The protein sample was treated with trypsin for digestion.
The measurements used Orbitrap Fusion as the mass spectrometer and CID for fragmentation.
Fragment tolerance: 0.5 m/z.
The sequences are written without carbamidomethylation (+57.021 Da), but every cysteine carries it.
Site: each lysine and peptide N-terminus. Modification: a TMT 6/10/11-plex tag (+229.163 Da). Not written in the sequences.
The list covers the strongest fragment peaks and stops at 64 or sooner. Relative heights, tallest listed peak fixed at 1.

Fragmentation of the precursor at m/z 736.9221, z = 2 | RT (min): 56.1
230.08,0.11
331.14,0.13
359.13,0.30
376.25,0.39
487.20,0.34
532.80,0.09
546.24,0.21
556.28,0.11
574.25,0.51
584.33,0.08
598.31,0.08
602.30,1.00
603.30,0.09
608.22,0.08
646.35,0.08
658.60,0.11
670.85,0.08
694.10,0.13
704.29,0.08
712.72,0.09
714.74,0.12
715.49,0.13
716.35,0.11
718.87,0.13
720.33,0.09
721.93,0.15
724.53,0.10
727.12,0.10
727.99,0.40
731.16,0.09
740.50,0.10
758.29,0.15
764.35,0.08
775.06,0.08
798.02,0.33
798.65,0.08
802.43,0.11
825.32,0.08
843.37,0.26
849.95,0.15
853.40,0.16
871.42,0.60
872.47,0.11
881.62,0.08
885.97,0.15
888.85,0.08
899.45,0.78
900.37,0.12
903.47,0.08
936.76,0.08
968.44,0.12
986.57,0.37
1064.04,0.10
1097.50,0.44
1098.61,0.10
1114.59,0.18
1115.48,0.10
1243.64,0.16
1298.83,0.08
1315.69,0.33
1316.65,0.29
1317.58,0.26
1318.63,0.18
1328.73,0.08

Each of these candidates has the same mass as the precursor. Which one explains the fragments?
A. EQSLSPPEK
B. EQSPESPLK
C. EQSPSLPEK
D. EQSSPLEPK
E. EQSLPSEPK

Result: C, EQSPSLPEK.

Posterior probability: 99%
Annotation:
331.14	a1
359.13	b1
376.25	y1
487.20	b2
546.24	a3
556.28	b3-18
574.25	b3
584.33	y3-18
602.30	y3
603.30	y3 13C
715.49	y4
727.99	p-18^2
758.29	b5
802.43	y5
843.37	a6
853.40	b6-18
871.42	b6
872.47	b6 13C
899.45	y6
900.37	y6 13C
968.44	b7
986.57	y7
1097.50	b8
1098.61	b8 13C
1114.59	y8
1115.48	y8 13C